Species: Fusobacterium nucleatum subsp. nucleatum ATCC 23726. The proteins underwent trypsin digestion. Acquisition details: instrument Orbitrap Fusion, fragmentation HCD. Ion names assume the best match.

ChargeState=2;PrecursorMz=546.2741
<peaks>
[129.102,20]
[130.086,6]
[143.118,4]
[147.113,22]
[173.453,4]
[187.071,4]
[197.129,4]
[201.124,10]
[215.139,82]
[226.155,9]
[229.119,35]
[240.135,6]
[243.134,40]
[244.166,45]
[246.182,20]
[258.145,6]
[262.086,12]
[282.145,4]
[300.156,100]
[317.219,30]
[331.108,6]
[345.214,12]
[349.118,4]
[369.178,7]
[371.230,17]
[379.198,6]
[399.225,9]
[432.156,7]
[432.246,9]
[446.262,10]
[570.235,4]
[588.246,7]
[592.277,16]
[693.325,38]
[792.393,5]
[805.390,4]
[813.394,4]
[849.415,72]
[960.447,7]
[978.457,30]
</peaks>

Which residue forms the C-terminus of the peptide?
K, lysine.

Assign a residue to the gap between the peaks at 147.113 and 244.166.
The gap comes to 97.053. The residue that fits is proline (P), residue mass 97.053.

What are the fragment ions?
147.113 is y1 +K | 244.166 is y2 +P | 345.214 is y3 +T | 432.246 is y4 +S | 592.277 is y5 +C[Carbamidomethyl] | 693.325 is y6 +T | 792.393 is y7 +V | 849.415 is y8 +G | 978.457 is y9 +E | 243.134 is b2 +IE | 300.156 is b3 +G | 399.225 is b4 +V | 129.102 is y1-18 | 130.086 is y1-17 | 226.155 is y2-18 | 960.447 is y9-18 | 282.145 is b3-18 | 215.139 is a2 | 371.230 is a4 | 187.071 is int(EG) | 201.124 is int(VT) | 240.135 is int(GVT-18) | 258.145 is int(GVT) | 262.086 is int(TC[Carbamidomethyl]) | 331.108 is int(TC[Carbamidomethyl]S-18) | 349.118 is int(TC[Carbamidomethyl]S)

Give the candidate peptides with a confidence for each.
{"IEGVTC[Carbamidomethyl]STPK": "99%"}

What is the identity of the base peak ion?
m/z 300.156 represents b3, namely the first 3 residues (IEG), charge 1+.

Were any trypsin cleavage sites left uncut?
Zero.

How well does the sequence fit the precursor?
Expected m/z 546.2737; deviation +0.7 ppm.